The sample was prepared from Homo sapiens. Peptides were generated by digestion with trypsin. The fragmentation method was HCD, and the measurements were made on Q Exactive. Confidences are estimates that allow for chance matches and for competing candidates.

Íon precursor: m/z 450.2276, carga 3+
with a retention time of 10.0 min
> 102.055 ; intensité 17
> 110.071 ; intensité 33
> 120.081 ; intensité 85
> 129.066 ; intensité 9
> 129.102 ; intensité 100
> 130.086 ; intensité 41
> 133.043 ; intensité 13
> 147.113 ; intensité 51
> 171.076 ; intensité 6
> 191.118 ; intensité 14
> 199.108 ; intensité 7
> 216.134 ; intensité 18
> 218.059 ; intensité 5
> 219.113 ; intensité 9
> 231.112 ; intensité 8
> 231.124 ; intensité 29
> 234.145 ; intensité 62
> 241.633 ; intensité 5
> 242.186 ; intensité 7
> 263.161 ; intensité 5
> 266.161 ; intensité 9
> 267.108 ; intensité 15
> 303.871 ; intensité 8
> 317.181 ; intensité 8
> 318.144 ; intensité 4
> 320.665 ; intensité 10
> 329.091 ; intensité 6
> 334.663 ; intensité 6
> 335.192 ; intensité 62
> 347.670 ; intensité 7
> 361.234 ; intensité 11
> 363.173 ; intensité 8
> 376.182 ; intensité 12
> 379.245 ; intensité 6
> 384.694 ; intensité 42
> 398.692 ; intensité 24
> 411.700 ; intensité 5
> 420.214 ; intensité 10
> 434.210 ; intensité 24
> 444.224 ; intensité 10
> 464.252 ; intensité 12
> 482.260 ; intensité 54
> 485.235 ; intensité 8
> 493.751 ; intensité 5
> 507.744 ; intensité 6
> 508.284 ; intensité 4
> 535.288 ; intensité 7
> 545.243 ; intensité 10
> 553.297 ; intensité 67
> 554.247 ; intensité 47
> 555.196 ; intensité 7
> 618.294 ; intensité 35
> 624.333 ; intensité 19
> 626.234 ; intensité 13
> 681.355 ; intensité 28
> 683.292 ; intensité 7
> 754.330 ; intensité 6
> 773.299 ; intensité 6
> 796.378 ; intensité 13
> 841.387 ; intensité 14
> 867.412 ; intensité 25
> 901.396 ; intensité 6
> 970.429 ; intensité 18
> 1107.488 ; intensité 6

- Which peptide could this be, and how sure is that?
  LKHEC(cam)GAAFTSK
Match confidence: 0.99

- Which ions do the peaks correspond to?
  129.102 (y1-H2O), 120.081 (imm F), 553.297 (y5), 335.192 (y3), 234.145 (y2), 482.260 (y4), 147.113 (y1), 554.247 (y10^2), 130.086 (y1-NH3), 618.294 (y11^2), 110.071 (imm H), 681.355 (y7), 867.412 (b8), 434.210 (b8^2), 398.692 (b7^2), 624.333 (y6), 970.429 (y9), 216.134 (y2-H2O), 102.055 (imm E), 267.108 (HE internal), 841.387 (y8), 191.118 (AF-CO internal), 796.378 (b7), 133.043 (imm C(cam)), 464.252 (y4-H2O), 361.234 (b3-H2O), 545.243 (y10-H2O^2), 444.224 (precursor-H2O^3), 129.066 (GA internal), 266.161 (KH internal), 219.113 (AF internal), 317.181 (y3-H2O), 363.173 (b6^2), 535.288 (y5-H2O), 242.186 (b2), 507.744 (b9^2), 379.245 (b3), 1107.488 (y10), 334.663 (b5^2), 241.633 (y4^2), 218.059 (C(cam)G internal), 508.284 (b4)

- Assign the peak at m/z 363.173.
  The peak at m/z 363.173 belongs to b6^2, i.e. the first 6 residues (LKHECG), charge 2+.

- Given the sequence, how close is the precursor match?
  Error +0.3 ppm vs. calculated m/z 450.2274.

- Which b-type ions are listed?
  b2, b3, b4, b5, b6, b7, b8 and b9.